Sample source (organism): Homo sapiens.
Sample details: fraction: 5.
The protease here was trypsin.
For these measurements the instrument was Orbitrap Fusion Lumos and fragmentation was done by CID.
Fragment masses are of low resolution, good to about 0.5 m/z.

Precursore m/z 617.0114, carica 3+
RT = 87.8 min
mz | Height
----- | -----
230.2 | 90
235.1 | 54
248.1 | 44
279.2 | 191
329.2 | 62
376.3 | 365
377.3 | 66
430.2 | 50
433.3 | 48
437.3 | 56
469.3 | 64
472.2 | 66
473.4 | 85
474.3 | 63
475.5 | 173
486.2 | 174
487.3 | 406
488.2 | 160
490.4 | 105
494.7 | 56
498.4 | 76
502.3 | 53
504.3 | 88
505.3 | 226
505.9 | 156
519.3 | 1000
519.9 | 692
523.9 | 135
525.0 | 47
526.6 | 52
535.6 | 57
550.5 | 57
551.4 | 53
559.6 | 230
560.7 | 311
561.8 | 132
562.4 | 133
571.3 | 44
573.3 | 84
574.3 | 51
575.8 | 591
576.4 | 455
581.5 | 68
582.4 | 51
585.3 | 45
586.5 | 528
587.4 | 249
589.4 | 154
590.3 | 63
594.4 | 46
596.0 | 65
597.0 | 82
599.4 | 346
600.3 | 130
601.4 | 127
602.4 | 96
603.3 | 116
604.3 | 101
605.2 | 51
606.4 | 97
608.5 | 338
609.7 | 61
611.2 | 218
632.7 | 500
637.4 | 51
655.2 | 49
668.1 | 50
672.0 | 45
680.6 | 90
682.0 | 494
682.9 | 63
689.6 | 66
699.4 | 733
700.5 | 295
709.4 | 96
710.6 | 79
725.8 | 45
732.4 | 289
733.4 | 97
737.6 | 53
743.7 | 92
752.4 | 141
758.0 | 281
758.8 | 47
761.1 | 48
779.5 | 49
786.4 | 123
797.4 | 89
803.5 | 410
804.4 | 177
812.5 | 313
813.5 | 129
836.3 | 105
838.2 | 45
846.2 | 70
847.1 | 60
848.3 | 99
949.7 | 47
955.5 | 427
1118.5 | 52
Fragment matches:
y3 +PGR	329.2
y4 +T	430.2
y5 +G	487.3
y6 +V	586.5
y7 +I	699.4
y8 +I	812.5
y9 +H	949.7
y9^2	475.5
y10^2 +P	523.9
y11^2 +A	559.6
y13^2 +ME	689.6
b2 +(+229.16)-LQ(+0.98)	472.2
b3 +M	603.3
b4 +E	732.4
b5 +A	803.5
b7^2 +PH	519.3
b8^2 +I	575.8
b9^2 +I	632.7
b10^2 +V	682.0
b12^2 +GT	761.1
b14^2 +PG	838.2
y5-H2O	469.3
b3-H2O	585.3
b5-NH3	786.4
precursor-H2O^3	611.2
y5 isotope	488.2
y6 isotope	587.4
y7 isotope	700.5
b4 isotope	733.4
b5 isotope	804.4
y8 isotope	813.5
Sequences that fit:
1. (+229.16)-LQ(+0.98)MEAPHIIVGTPGR, probability 95%
Precursor mass error: -0.4 ppm; Bonds covered: 12 of 14; Protein: Eukaryotic initiation factor 4A-I (EIF4A1, P60842); Organism: Homo sapiens; Neutral mass: 1848.012 Da; Order not fixed by the main ion series: L1-Q2, P13-G14